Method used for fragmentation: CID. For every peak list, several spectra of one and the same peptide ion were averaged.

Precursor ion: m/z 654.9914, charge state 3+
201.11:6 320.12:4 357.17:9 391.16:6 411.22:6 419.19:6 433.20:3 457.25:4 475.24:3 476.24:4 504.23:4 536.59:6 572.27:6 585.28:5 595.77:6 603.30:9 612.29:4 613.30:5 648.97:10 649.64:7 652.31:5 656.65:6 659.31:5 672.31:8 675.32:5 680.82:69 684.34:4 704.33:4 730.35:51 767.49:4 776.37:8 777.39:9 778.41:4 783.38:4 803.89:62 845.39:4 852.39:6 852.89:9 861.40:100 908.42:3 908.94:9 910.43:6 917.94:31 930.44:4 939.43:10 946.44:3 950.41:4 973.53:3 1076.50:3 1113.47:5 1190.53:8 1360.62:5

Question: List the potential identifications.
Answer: GALDFVGINHYTTYYTK
Est. probability: 0.99
Next best: n/a

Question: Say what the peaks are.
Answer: 861.40 = y14++ | 680.82 = y11++ | 803.89 = y13++ | 730.35 = y12++ | 917.94 = y15++ | 648.97 = prec-H2O+++ | 939.43 = y7 | 603.30 = b6 | 357.17 = b4 | 852.89 = y14-NH3++ | 776.37 = y6 | 1190.53 = y9 | 672.31 = y11-NH3++ | 595.77 = y9++ | 419.19 = DFVG internal | 411.22 = y3 | 852.39 = y14-H2O++ | 675.32 = y5 | 652.31 = y10++ | 1360.62 = y11 | 612.29 = y15+++ | 504.23 = b5 | 476.24 = a5 | 1076.50 = y8 | 475.24 = LDFV internal